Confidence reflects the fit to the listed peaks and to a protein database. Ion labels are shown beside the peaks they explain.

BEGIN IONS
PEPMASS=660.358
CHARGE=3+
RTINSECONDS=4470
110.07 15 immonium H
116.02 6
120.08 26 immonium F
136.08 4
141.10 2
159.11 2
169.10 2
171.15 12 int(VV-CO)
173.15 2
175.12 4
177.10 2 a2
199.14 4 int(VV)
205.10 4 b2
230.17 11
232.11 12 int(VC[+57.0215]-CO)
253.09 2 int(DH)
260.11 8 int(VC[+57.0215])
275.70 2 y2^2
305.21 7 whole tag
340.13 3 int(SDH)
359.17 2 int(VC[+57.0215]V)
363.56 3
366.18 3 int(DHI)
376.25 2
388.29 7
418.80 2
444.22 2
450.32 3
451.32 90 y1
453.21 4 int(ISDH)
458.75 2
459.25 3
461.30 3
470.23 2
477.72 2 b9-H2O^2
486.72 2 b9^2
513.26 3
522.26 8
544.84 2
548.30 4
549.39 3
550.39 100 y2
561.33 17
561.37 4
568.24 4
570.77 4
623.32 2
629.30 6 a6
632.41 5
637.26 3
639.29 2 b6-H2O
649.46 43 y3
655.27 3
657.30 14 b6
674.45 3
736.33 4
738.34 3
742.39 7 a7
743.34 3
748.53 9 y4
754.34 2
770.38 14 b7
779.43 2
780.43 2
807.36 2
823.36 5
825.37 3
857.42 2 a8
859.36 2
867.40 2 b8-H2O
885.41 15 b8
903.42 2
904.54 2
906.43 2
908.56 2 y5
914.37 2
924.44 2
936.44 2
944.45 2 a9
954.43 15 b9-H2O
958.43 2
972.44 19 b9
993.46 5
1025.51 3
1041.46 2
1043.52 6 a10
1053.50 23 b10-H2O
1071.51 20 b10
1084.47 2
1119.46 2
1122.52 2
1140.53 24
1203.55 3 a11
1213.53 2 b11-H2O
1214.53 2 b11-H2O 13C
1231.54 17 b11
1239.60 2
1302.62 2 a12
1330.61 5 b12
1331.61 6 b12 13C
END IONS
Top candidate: FGISDHIDSVC[+57.0215]VVVK[+304.2071] (very high, 99%)
Share of listed intensity explained: 72% | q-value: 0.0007 | Organism: Mus musculus | Order not fixed by the main ion series: F1-G2, I3-H6

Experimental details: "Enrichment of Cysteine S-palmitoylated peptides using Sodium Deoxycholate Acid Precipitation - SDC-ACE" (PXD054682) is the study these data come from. Organisms in this study: Acyrthosiphon pisum and Mus musculus. Recorded for this sample: material: tissue membrane protein fraction (pooled TMT mix of six tissues); tmt channels: kidney, heart, brain, liver, brown adipose tissue, white adipose tissue (2 replicates each), tissue mixture; extract: SDC-ACE enriched de-palmitoylated peptides; method: TMTpro labelling, high pH RP fractionation, Orbitrap Exploris 480, HCD; fraction: high pH fraction 04. Enzymatic digestion was performed using trypsin. Fragmentation | HCD.